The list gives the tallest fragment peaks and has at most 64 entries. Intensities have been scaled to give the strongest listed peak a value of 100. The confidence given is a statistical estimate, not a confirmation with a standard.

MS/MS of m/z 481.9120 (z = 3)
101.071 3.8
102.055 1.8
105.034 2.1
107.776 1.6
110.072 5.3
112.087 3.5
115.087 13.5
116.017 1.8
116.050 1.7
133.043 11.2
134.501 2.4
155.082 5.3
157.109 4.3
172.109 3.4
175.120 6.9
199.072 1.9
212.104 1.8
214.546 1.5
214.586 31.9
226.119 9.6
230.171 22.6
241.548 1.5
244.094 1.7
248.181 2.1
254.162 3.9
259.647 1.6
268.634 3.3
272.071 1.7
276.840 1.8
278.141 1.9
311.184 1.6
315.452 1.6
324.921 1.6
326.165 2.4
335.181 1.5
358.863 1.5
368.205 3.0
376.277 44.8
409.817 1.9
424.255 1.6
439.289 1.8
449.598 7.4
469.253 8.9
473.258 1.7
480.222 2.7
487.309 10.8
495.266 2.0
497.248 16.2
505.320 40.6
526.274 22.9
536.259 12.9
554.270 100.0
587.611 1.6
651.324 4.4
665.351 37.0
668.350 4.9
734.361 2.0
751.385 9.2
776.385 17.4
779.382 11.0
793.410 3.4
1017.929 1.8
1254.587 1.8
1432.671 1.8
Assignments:
376.277 → y1 +K(+229.16)
505.320 → y2 +E
665.351 → y3 +C(+57.02)
793.410 → y4 +Q
254.162 → b2 +RP
311.184 → b3 +G
368.205 → b4 +G
497.248 → b5 +E
554.270 → b6 +G
651.324 → b7 +P
326.165 → b7^2+
779.382 → b8 +Q
487.309 → y2-H2O
776.385 → y4-NH3
480.222 → b5-NH3
536.259 → b6-H2O
268.634 → b6-H2O^2+
469.253 → a5
526.274 → a6
751.385 → a8
155.082 → internal-PG
212.104 → internal-PGG
226.119 → internal-PQ
244.094 → internal-GGE
101.071 → immonium Q
102.055 → immonium E
112.087 → immonium R-NH3
133.043 → immonium C(cam)
230.171 → whole tag
Match: RPGGEGPQC(+57.02)EK(+229.16) (prob. 99%)
Chemical formula: C56[13C]4H99N18[15N]O20S; Monoisotopic mass: 1442.7139 Da; Error: +0.2 ppm; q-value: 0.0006; Protein match: Histone PARylation factor 1 (HPF1, Q9NWY4); Species: Homo sapiens; Measured neutral mass: 1442.714 Da; Order not shown by the fragments: R1-P2

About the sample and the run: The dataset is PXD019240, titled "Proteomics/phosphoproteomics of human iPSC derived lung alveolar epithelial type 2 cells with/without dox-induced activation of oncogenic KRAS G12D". Source species: Homo sapiens. Sample conditions: strain: iPSC line with NKX2-1 GFP and SFTPC tdTomato reporters; material: iPSC-derived alveolar epithelial type 2 cells; genotype: doxycycline-inducible KRAS G12D in AAVS1; extract: whole proteome; tmt mix: doxycycline vs vehicle. Digestion of the proteins employed trypsin. The peptides were measured on Q Exactive HF-X. Where isotope peaks gave a fragment's charge, it was converted to its singly charged m/z.